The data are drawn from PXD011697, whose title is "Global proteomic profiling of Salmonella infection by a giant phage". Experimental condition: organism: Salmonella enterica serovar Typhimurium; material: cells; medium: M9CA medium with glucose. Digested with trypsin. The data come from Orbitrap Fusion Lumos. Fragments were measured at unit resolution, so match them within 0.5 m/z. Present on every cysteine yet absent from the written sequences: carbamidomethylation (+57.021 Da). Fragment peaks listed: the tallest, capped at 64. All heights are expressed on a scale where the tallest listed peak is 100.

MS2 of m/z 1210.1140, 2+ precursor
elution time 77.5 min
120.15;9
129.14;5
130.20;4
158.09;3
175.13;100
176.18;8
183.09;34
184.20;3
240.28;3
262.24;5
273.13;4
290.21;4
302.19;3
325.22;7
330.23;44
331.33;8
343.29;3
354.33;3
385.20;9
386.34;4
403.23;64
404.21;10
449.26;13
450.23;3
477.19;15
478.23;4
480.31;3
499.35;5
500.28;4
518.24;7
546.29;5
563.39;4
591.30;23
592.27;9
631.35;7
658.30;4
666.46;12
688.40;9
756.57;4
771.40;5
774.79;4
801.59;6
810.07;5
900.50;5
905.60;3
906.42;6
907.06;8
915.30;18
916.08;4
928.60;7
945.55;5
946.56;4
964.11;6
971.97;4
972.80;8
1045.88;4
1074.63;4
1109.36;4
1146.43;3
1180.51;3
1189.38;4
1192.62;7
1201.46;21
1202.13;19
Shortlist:
#1 [Delta:H(2)C(2)]-VGFFNPIASEKEEGTRLDLDR (90%)
Mods: an acetaldehyde adduct on the N-terminus
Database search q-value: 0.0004
Order taken from the database: V1-G2, A8-E10, K11-E12, G14-R16
Fragment ions: y1 175.13, y2 290.21, y3 403.23, y4 518.24, y5 631.35, y8 945.55, y9 1074.63, y11²⁺ 666.46, y14²⁺ 810.07, y16²⁺ 915.30, y17²⁺ 971.97, b2 183.09, b3 330.23, b4 477.19, b5 591.30, b6 688.40, y1-NH3 158.09, y2-NH3 273.13, y3-H2O 385.20, a3 302.19, a4 449.26, a5 563.39, p-H2O²⁺ 1201.46, Imm-F 120.15, y3+i 404.21, b4+i 478.23, b5+i 592.27